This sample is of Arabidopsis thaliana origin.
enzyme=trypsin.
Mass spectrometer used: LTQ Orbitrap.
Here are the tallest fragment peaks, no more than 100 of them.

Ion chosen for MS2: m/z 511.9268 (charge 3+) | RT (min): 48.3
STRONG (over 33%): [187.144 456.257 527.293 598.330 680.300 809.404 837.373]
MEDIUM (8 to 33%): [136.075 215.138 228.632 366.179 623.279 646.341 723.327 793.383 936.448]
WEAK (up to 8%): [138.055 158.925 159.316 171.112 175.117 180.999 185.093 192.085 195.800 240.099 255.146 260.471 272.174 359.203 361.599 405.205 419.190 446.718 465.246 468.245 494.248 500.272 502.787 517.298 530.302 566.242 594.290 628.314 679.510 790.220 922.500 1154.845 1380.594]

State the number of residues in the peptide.
Residues: 14.

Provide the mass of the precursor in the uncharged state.
The calculation (m/z − 1.00728) × 3 returns 1532.759 Da.

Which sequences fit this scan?
EVHVEENVAAPSPR
Conf.: 0.99

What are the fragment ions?
175.117,y1
272.174,y2
359.203,y3
456.257,y4
228.632,y4^2
527.293,y5
598.330,y6
366.179,b3
465.246,b4
594.290,b5
723.327,b6
837.373,b7
419.190,b7^2
936.448,b8
255.146,y2-NH3
171.112,int(VA)
185.093,int(PS)

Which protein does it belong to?
(thale cress) hypothetical protein (AT9943_LOCUS21802, A0A7G2FJ54), residues 56 to 69; the same sequence is also encoded elsewhere (other genes: 5).

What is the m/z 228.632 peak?
m/z 228.632 is assigned as y4^2, that is, the last 4 residues (PSPR), charge 2+.

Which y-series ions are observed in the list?
y1, y2, y3, y4, y5 and y6.